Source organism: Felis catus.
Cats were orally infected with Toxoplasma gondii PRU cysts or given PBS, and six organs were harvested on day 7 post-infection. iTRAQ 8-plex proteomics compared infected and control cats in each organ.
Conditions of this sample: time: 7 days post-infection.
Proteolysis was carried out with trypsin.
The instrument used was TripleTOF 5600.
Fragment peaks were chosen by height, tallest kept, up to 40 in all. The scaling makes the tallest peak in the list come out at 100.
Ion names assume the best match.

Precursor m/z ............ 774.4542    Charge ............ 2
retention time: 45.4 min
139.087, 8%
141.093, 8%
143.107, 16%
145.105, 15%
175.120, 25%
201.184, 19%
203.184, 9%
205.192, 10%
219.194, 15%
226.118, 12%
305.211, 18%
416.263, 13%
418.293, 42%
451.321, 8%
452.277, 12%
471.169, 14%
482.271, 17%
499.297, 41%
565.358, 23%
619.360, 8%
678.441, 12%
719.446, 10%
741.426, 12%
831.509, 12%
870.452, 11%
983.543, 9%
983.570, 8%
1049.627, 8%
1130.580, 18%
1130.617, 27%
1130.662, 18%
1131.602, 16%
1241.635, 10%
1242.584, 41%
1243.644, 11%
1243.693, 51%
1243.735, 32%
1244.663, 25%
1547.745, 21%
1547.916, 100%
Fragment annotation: 175.120 is y1+ | 305.211 is tag ion | 418.293 is b1+ | 482.271 is y4-NH3+ | 499.297 is y4+ | 565.358 is b2+ | 678.441 is b3+ | 741.426 is y6+ | 870.452 is y7+ | 983.543 is y8+ | 1049.627 is b6+ | 1130.617 is y9+
Sequence: [iTRAQ8plex]-LFLELEPQVR, near certain
Error: -5.6 ppm
Intensity explained: 31%
Cleavages seen: 6 of 9
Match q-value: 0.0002
Source protein: PCI domain-containing protein (GPS1, A0ABI7XVV1)
Organism: Felis catus
Observed mass: 1546.894 Da
Residues whose order the peaks leave open: L5-E6, P7-V9